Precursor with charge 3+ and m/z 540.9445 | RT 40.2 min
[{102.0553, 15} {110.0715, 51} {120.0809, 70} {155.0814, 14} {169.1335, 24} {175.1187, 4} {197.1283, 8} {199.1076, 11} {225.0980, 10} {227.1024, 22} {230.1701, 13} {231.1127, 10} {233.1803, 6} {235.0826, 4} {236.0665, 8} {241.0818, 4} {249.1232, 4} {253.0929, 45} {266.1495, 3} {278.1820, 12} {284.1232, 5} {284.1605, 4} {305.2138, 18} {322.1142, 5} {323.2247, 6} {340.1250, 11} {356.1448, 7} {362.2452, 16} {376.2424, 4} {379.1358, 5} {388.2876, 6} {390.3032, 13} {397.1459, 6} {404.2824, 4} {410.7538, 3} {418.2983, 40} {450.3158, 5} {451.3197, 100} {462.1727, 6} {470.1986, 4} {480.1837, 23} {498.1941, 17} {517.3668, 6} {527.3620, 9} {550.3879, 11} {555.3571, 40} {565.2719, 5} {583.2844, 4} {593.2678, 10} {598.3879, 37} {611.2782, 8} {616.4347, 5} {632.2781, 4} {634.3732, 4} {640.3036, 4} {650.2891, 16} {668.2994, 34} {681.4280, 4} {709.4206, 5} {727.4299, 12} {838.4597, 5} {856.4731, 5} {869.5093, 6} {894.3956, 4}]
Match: DHSGTLGPEEFK(+304.21)
Confidence in the match: confident
Modified residues: a TMTpro tag on K12 | Precursor mass error: +0.0 ppm | Bonds covered: 10 of 11 | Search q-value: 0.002 | From protein: Alpha-actinin-1 (ACTN1, P12814) | Location: 761-772 | Species: Homo sapiens | Measured neutral mass: 1619.812 Da | Stretches of unproven order: D1-H2
Peak annotations:
[{102.0553, 15}(imm E) {110.0715, 51}(imm H) {120.0809, 70}(imm F) {155.0814, 14}(internal-GP) {169.1335, 24}(unassigned) {175.1187, 4}(unassigned) {197.1283, 8}(unassigned) {199.1076, 11}(internal-PE-CO) {225.0980, 10}(a2) {227.1024, 22}(internal-PE) {230.1701, 13}(unassigned) {231.1127, 10}(unassigned) {233.1803, 6}(unassigned) {235.0826, 4}(b2-H2O) {236.0665, 8}(unassigned) {241.0818, 4}(unassigned) {249.1232, 4}(unassigned) {253.0929, 45}(b2) {266.1495, 3}(unassigned) {278.1820, 12}(unassigned) {284.1232, 5}(internal-GPE) {284.1605, 4}(unassigned) {305.2138, 18}(whole tag) {322.1142, 5}(b3-H2O) {323.2247, 6}(unassigned) {340.1250, 11}(b3) {356.1448, 7}(internal-PEE) {362.2452, 16}(unassigned) {376.2424, 4}(unassigned) {379.1358, 5}(b4-H2O) {388.2876, 6}(unassigned) {390.3032, 13}(unassigned) {397.1459, 6}(b4) {404.2824, 4}(unassigned) {410.7538, 3}(unassigned) {418.2983, 40}(unassigned) {450.3158, 5}(unassigned) {451.3197, 100}(y1) {462.1727, 6}(unassigned) {470.1986, 4}(a5) {480.1837, 23}(b5-H2O) {498.1941, 17}(b5) {517.3668, 6}(unassigned) {527.3620, 9}(unassigned) {550.3879, 11}(unassigned) {555.3571, 40}(unassigned) {565.2719, 5}(unassigned) {583.2844, 4}(a6) {593.2678, 10}(b6-H2O) {598.3879, 37}(y2) {611.2782, 8}(b6) {616.4347, 5}(unassigned) {632.2781, 4}(unassigned) {634.3732, 4}(unassigned) {640.3036, 4}(a7) {650.2891, 16}(b7-H2O) {668.2994, 34}(b7) {681.4280, 4}(unassigned) {709.4206, 5}(y3-H2O) {727.4299, 12}(y3) {838.4597, 5}(y4-H2O) {856.4731, 5}(y4) {869.5093, 6}(unassigned) {894.3956, 4}(b9)]

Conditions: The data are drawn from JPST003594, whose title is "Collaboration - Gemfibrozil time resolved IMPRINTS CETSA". Species: Homo sapiens. The sample: strain: PC3; fraction: 18. Protein digestion was performed with trypsin. For these measurements the instrument was Q Exactive and fragmentation was done by HCD.